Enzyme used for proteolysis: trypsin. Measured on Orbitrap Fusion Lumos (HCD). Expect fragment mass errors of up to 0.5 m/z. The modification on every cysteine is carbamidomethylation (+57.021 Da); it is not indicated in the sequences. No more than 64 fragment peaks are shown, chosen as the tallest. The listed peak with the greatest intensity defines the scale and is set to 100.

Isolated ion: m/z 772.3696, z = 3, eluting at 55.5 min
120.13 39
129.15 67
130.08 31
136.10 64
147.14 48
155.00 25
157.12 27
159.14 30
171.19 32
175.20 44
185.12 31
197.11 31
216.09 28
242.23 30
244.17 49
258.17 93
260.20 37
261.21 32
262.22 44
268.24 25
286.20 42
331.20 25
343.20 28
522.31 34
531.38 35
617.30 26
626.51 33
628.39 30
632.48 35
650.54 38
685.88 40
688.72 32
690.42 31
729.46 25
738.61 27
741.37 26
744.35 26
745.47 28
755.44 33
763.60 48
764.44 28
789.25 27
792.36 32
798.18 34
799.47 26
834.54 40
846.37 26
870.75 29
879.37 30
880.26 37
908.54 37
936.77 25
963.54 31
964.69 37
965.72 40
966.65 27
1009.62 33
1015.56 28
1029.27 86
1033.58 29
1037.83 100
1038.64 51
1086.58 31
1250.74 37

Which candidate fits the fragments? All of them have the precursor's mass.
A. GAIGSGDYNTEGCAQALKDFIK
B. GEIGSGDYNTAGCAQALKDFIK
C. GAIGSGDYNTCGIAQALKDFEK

A, peptide GAIGSGDYNTEGCAQALKDFIK.

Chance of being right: 99%
Peak annotations:
ion	m/z
y1+ +K	147.14
y2+ +I	260.20
y4+ +DF	522.31
y5+ +K	650.54
y6+ +L	763.60
y7+ +A	834.54
y9+ +AQ	1033.58
y11+ +GC	1250.74
y12++ +E	690.42
y14++ +NT	798.18
y15++ +Y	879.37
y17++ +GD	965.72
y19++ +GS	1037.83
b2+ +GA	129.15
b3+ +I	242.23
y6-H2O+	745.47
y9-H2O+	1015.56
y14-H2O++	789.25
y15-H2O++	870.75
y11-H2O++ or y11-NH3++	617.30
b15++ or y13++	741.37
y16++ or b10+	936.77
imm. F	120.13
imm. Y	136.10
y6+ isotope	764.44